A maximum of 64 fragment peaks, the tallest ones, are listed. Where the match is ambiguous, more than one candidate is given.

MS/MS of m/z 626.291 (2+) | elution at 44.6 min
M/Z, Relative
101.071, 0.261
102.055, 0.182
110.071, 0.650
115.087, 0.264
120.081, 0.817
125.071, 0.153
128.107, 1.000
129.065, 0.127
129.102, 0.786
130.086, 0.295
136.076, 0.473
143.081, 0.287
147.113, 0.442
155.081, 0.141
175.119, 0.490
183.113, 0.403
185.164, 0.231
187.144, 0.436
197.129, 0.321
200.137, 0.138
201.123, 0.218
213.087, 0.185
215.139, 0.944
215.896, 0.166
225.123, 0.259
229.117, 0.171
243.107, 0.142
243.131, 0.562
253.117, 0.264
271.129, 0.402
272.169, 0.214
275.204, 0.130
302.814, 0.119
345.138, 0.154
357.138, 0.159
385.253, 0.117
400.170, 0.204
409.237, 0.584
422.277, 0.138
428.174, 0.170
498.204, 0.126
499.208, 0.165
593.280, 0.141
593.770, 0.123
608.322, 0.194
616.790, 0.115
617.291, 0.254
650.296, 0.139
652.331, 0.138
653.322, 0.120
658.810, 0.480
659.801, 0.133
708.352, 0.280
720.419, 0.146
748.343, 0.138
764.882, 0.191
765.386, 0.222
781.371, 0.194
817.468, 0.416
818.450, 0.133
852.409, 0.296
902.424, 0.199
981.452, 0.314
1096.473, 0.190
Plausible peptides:
- [Acetyl]-LDEAEDDFKK 0.85
- anything else 0.15
Mods: acetylation on the N-terminus
Chemical formula: C54H82N12O22
Theoretical neutral mass: 1250.5667 Da
Cleavages seen: 8 of 9
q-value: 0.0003
Precursor neutral mass: 1250.567 Da
Order not shown by the fragments: none
Labelled peaks:
102.055  imm(E)
120.081  imm(F)
128.107  a1
129.102  y1-18
130.086  y1-17
147.113  y1
243.131  a2
253.117  b2-18
271.129  b2
275.204  y2
400.170  b3
422.277  y3
617.291  precursor-18^2
652.331  y5
781.371  y6
852.409  y7
981.452  y8
1096.473  y9

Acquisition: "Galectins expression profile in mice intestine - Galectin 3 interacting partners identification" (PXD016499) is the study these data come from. This one is from Mus musculus. Recorded for this sample: strain: C57BL/6; material: jejunum enterocytes. Digestion enzyme: trypsin. Precursors were fragmented using HCD.